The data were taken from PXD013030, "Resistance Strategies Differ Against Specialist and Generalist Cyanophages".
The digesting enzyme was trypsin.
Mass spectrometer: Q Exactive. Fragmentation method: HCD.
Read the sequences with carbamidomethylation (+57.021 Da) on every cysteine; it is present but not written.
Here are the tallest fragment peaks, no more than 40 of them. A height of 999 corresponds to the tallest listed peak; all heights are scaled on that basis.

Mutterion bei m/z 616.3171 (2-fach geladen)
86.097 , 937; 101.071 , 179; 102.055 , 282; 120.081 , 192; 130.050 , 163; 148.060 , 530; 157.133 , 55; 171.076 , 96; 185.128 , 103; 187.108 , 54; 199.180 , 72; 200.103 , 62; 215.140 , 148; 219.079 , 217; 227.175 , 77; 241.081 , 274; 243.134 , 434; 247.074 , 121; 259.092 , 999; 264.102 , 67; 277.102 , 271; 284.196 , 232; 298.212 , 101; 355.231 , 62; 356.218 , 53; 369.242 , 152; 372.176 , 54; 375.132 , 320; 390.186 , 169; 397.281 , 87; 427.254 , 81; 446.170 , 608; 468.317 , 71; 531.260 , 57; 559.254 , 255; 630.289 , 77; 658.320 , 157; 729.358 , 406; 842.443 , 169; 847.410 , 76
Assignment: DMQAIVALLEE
Confidence: firm
Could also be: none
Modifications: none; Calculated mass: 1230.6166 Da; Precursor mass error: +2.5 ppm; Intensity explained: 88%; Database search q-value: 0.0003; Neutral mass: 1230.620 Da; Specificity: one end was not made by the enzyme
Annotation: 148.06 -> y1+; 277.10 -> y2+; 390.19 -> y3+; 247.07 -> b2+; 375.13 -> b3+; 446.17 -> b4+; 559.25 -> b5+; 658.32 -> b6+; 729.36 -> b7+; 842.44 -> b8+; 130.05 -> y1-H2O+; 259.09 -> y2-H2O+; 372.18 -> y3-H2O+; 219.08 -> a2+; 531.26 -> a5+; 157.13 -> internal AI-CO; 185.13 -> internal AI; 199.18 -> internal LL-CO; 200.10 -> internal QA; 215.14 -> internal LE-CO; 227.18 -> internal LL; 243.13 -> internal LE; 284.20 -> internal AIV; 298.21 -> internal ALL; 355.23 -> internal AIVA; 356.22 -> internal LLE; 397.28 -> internal IVAL; 427.25 -> internal ALLE; 86.10 -> immonium L/I; 101.07 -> immonium Q; 102.06 -> immonium E